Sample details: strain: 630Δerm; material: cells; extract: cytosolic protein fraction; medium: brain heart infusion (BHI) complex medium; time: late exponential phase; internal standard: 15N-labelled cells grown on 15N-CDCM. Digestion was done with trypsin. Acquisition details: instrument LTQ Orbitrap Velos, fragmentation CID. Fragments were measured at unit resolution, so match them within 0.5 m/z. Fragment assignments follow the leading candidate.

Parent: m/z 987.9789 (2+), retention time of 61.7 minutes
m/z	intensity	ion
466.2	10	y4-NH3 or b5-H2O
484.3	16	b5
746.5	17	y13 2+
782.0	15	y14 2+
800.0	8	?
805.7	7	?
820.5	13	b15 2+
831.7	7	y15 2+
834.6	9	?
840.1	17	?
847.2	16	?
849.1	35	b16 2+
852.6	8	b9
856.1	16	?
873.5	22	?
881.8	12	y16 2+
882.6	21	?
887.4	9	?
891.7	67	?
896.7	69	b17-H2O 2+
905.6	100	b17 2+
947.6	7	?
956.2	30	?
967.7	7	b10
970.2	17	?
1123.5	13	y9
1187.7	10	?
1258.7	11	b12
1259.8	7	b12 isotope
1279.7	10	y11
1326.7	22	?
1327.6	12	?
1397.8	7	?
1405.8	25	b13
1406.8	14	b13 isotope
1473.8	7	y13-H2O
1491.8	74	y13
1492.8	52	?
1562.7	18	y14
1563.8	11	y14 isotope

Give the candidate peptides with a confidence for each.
{"IVTVAPDGVDKYM(ox)SM(ox)GIF": "confident, 99%"}

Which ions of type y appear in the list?
y9, y11, y13, y14, y15 and y16.

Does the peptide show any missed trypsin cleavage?
Cleavage was missed after K11, for a total of 1.